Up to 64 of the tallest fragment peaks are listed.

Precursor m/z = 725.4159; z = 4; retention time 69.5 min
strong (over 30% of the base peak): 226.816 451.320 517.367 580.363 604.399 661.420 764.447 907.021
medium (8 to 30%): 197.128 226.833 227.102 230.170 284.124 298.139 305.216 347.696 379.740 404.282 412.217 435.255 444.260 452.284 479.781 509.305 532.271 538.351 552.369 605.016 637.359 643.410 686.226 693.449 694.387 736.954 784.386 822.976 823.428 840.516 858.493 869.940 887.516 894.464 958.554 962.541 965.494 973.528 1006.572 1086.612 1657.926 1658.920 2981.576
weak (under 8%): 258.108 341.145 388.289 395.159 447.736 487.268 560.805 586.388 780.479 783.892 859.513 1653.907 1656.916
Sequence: [+304.2071]-VLSGPQ[+0.9840]AQPAGDK[+304.2071]AEFIEK[+304.2071]
Confidence: high
Modifications: a TMTpro tag on the N-terminus, deamidation on Q6, a TMTpro tag on K13 and a TMTpro tag on K19
Molecular formula: C112[13C]21H215N25[15N]6O39
Monoisotopic mass: 2897.6320 Da
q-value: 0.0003
Neutral mass: 2897.634 Da
Identified fragments: 661.42 = b4 | 907.02 = y11++ | 451.32 = y1 | 604.40 = b3 | 517.37 = b2 | 580.36 = y2 | 227.10 = internal PQ[+0.9840] | 404.28 = b1 | 887.52 = b6 | 958.55 = b7 | 840.52 = y4 | 693.45 = y3 | 822.98 = y9++ | 1086.61 = b8 | 643.41 = b4-H2O | 284.12 = internal GPQ[+0.9840] | 736.95 = y7++ | 605.02 = y11+++ | 962.54 = y12-NH3++ | 858.49 = y10++ | 305.22 = tag ion | 1006.57 = y13++ | 298.14 = internal PQ[+0.9840]A | 586.39 = b3-H2O | 341.15 = internal PAGD

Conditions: Protein cleavage by trypsin. Instrument = Orbitrap Fusion Lumos.